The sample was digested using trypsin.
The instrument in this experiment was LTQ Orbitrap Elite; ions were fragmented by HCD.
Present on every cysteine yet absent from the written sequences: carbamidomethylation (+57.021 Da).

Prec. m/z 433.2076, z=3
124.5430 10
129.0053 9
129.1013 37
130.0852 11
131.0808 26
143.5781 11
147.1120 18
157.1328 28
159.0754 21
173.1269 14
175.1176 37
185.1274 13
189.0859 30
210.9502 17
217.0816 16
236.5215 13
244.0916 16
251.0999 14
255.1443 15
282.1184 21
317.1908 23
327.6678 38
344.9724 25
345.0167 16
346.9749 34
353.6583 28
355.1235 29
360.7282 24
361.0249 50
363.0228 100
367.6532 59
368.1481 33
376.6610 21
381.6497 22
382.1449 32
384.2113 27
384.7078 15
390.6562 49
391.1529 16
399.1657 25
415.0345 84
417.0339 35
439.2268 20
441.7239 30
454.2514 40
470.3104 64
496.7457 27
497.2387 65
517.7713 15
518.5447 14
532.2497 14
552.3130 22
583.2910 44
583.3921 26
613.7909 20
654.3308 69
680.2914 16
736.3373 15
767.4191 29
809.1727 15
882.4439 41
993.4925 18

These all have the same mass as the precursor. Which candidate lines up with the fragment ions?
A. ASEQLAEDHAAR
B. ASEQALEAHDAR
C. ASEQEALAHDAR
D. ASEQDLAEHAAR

Result: D, ASEQDLAEHAAR. Ion types: b and y; matched: 7 for A, 5 for B, 5 for C and 12 for D.

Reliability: almost certain, 99%
Peak identities: y1 = 175.1176, y3 = 317.1908, y4 = 454.2514, y5 = 583.2910, y6 = 654.3308, y6++ = 327.6678, y7 = 767.4191, y7++ = 384.2113, y8 = 882.4439, y8++ = 441.7239, y11++ = 613.7909, b2 = 159.0754, y9-NH3 = 993.4925, y9-H2O++ = 496.7457, y9-NH3++ = 497.2387, a2 = 131.0808